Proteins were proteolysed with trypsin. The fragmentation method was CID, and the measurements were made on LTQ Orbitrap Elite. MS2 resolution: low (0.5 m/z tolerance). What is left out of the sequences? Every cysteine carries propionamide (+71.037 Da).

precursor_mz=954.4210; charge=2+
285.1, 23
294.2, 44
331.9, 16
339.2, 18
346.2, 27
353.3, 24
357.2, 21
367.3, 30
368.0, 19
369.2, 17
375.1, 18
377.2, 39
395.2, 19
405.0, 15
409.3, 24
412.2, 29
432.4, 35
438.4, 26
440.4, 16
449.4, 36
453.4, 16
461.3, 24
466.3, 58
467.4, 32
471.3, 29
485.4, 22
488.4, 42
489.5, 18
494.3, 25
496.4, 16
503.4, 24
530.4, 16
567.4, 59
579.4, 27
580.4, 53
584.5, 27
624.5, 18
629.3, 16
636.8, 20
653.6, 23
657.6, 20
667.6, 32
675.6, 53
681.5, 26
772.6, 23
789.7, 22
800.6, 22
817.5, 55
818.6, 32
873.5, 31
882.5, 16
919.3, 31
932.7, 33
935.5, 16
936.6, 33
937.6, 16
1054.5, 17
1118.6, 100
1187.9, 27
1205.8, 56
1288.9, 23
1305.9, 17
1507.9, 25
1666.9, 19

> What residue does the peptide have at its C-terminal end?
K = lysine.

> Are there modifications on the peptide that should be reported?
Yes, the peptide bears oxidation on M16.

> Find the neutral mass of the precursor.
Computed: 1906.827 Da. Method: (m/z − 1.00728) × 2.

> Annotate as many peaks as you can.
  294.2 y2
  395.2 y3
  412.2 b4-18
  496.4 y4
  567.4 y5
  584.5 b6-18
  675.6 a7
  772.6 b8-18
  817.5 y7
  818.6 y7 M+1
  932.7 y8
  1118.6 y9
  1205.8 y10
  1666.9 y15

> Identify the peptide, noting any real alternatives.
LQSTGDTSWDSYATTM[Oxidation]K
Confidence: confident

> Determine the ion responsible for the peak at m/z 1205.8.
The peak at m/z 1205.8 is y10: the last 10 residues (SWDSYATTMK), charge 1+.

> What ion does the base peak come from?
Ion: y9. m/z: 1118.6. Corresponds to the last 9 residues (WDSYATTMK), charge 1+.